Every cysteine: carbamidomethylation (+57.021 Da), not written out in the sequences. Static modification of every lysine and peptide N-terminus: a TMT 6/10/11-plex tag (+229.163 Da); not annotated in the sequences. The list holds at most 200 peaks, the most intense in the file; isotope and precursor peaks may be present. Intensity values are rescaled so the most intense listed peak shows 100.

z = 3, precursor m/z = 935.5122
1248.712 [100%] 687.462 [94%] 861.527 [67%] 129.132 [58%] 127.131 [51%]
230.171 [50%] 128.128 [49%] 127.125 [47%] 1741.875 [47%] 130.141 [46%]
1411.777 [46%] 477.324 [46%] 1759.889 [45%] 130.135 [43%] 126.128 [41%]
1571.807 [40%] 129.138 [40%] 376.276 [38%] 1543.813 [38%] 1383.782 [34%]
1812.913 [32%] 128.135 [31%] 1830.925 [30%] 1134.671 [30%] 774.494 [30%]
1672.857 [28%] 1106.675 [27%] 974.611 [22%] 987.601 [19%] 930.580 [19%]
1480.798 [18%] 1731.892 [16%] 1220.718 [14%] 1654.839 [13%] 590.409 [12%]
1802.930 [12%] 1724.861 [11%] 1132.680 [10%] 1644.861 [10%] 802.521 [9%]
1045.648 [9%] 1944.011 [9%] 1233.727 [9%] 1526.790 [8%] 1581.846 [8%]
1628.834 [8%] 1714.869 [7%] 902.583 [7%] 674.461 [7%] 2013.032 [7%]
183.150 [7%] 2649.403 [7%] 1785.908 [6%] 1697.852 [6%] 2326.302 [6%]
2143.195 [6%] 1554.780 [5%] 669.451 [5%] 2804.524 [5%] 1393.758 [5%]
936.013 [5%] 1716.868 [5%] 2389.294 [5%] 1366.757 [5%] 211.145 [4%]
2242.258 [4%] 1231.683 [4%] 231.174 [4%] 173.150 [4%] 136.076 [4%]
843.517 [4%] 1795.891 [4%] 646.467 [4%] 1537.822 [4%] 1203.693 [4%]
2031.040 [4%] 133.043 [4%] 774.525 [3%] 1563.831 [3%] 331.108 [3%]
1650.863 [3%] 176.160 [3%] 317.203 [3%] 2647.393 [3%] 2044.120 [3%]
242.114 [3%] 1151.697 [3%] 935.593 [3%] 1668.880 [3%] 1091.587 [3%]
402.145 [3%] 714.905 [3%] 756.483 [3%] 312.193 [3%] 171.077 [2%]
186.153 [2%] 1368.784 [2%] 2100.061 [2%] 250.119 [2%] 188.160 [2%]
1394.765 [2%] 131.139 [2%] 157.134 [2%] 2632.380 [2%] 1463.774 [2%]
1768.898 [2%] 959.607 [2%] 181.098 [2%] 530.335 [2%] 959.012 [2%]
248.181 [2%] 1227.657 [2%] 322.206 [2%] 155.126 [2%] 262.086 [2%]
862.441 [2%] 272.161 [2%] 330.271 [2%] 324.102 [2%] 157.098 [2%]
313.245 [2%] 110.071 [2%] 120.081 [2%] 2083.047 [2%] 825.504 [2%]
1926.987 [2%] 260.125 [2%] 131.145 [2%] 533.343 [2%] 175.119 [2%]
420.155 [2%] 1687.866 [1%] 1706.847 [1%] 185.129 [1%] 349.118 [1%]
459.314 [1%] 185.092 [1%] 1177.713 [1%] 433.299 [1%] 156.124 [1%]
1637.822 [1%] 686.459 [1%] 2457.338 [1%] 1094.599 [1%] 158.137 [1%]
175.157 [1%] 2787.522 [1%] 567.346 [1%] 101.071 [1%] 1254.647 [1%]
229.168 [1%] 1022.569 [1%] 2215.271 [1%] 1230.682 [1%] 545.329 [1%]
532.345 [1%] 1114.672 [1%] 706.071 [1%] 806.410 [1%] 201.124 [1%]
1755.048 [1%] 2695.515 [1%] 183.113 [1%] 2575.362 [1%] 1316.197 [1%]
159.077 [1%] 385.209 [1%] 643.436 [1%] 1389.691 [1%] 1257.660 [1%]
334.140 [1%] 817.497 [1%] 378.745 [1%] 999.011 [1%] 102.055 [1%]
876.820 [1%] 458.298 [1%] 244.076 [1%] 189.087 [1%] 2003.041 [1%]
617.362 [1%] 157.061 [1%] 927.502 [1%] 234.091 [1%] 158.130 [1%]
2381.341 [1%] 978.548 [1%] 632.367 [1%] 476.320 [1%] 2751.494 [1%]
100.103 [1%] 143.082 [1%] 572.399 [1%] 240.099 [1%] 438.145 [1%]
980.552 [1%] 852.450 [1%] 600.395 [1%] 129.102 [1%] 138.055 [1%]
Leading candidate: SKQQGFNYCTSAISSPLTK
Confidence: confident
Monoisotopic mass: 2803.5147 Da
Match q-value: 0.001
Protein: A-kinase anchor protein 13 (AKAP13, Q12802)
Protein positions: 1669-1687
Taxon: Homo sapiens
Residues the ladder does not order: none
Peak annotations: 101.071 Q immonium, 120.081 F immonium, 126.128 reporter ion, 127.125 reporter ion, 127.131 reporter ion, 128.128 reporter ion, 128.135 reporter ion, 129.132 reporter ion, 129.138 reporter ion, 130.135 reporter ion, 130.141 reporter ion, 131.139 reporter ion, 131.145 reporter ion, 133.043 C(cam) immonium, 136.076 Y immonium, 157.098 int. SP-CO, 157.134 int. AI-CO, 159.077 int. SA, 171.077 int. TS-H2O, 183.113 int. IS-H2O, 183.150 int. PL-CO, 185.092 int. SP, 185.129 int. AI, 189.087 int. TS, 201.124 int. IS, 211.145 int. PL, 230.171 cleaved tag, 231.174 cleaved tag 13C, 234.091 int. CT-CO, 242.114 int. TSA-H2O, 244.076 int. CT-H2O, 260.125 int. TSA, 262.086 int. CT, 272.161 int. SAI, 312.193 int. PLT, 317.203 b1, 324.102 int. YC, 331.108 int. CTS-H2O, 349.118 int. CTS, 376.276 y1, 378.745 y5-H2O^2, 385.209 int. ISSP, 420.155 int. CTSA, 438.145 int. NYC, 459.314 y2-H2O, 477.324 y2, 572.399 y3-H2O, 590.409 y3, 617.362 y10^2, 646.467 a2, 669.451 y4-H2O, 674.461 b2, 687.462 y4, 756.483 y5-H2O, 774.494 y5, 774.525 a3, 802.521 b3, 843.517 y6-H2O, 861.527 y6, 902.583 a4, 930.580 b4, 959.607 a5, 974.611 y7, 987.601 b5, 1045.648 y8, 1106.675 a6, 1114.672 y9-H2O, 1132.680 y9, 1134.671 b6, 1220.718 a7, 1231.683 b7-NH3, 1233.727 y10, 1248.712 b7, 1383.782 a8, 1393.758 y11, 1394.765 y11 13C, 1411.777 b8, 1543.813 a9, 1554.780 b9-NH3, 1571.807 b9, 1644.861 a10, 1654.839 b10-H2O, 1672.857 b10, 1731.892 a11, 1741.875 b11-H2O, 1759.889 b11, 1802.930 a12, 1812.913 b12-H2O, 1830.925 b12, 1926.987 b13-NH3, 1944.011 b13, 2003.041 a14, 2013.032 b14-H2O, 2031.040 b14, 2100.061 b15-H2O, 2804.524 prec

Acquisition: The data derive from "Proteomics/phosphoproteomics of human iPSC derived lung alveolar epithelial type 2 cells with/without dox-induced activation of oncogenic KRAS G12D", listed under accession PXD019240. Sample: Homo sapiens. Sample conditions: strain: iPSC line with NKX2-1 GFP and SFTPC tdTomato reporters; material: iPSC-derived alveolar epithelial type 2 cells; genotype: doxycycline-inducible KRAS G12D in AAVS1; extract: whole proteome; tmt mix: doxycycline vs vehicle. Digested with trypsin. Instrument: Q Exactive HF-X. Fragment m/z values are singly charged equivalents where a charge could be assigned, and as recorded otherwise.